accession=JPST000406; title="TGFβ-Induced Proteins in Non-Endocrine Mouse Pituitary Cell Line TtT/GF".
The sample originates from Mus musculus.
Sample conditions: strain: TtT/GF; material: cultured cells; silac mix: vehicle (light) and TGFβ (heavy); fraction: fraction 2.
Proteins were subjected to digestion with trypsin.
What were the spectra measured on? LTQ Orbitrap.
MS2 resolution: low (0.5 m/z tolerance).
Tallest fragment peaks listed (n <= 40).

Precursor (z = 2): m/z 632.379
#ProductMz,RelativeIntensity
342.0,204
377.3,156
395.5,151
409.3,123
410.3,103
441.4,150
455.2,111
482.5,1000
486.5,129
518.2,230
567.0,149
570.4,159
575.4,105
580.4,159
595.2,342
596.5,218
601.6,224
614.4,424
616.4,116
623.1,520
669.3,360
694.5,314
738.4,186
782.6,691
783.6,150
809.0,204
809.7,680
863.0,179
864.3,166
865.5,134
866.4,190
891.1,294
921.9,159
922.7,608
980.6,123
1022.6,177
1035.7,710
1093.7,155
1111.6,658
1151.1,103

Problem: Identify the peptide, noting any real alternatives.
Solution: LDILDVLSEIK[+6.0201] 0.99

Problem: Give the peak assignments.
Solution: 342.0 is b3 | 377.3 is y3-H2O | 395.5 is y3 | 455.2 is b4 | 482.5 is y4 | 570.4 is b5 | 595.2 is y5 | 623.1 is precursor-H2O++ | 669.3 is b6 | 694.5 is y6 | 782.6 is b7 | 783.6 is b7 M+1 | 809.7 is y7 | 922.7 is y8 | 980.6 is b9-H2O | 1035.7 is y9 | 1093.7 is b10-H2O | 1111.6 is b10

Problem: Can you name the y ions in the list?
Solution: y3, y4, y5, y6, y7, y8 and y9.

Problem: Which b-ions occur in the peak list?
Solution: b3, b4, b5, b6, b7 and b10.